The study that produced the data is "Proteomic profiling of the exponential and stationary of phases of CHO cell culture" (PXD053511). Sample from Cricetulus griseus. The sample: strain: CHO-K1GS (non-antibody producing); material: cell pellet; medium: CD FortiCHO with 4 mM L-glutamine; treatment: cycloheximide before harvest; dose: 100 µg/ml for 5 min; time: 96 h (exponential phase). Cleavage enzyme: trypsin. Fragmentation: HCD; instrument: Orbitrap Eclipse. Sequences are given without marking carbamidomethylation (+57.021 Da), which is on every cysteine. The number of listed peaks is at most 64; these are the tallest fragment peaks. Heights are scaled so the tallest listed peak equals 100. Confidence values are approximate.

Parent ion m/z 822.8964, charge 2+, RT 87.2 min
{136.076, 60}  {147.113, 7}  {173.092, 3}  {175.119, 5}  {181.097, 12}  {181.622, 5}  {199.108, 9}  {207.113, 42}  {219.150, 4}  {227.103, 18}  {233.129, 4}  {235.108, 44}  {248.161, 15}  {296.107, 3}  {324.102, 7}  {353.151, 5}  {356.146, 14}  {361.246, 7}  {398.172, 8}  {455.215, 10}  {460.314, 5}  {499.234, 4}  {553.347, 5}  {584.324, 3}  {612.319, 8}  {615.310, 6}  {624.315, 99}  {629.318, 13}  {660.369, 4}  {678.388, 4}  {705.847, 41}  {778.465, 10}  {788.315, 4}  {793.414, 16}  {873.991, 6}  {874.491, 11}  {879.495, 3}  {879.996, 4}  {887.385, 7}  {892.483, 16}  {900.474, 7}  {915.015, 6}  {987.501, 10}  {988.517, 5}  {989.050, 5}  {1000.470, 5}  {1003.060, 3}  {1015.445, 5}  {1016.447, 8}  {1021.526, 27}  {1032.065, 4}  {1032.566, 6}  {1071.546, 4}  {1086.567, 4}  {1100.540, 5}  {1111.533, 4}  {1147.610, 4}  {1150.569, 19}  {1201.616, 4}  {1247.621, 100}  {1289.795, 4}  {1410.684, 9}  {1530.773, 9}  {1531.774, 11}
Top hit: SFYPEEVS(+27.99)SMVLTK
How sure: strong, 85%
Elemental formula: C74H113N15O25S
Bonds covered: 11 of 13
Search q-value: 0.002
Residues the ladder does not order: S1-F2, S9-M10
Peak assignments:
y1: 147.11
y2: 248.16
y3: 361.25
y4: 460.31
y6: 678.39
y7: 793.41
y8: 892.48
y9: 1021.53
y10: 1150.57
y11: 1247.62
y11^2: 624.32
y12: 1410.68
y12^2: 705.85
b2: 235.11
b3: 398.17
y11-H2O^2: 615.31
a2: 207.11
int PE-CO: 199.11
int PE: 227.10
int PEE: 356.15
int PEEV: 455.22
imm(Y): 136.08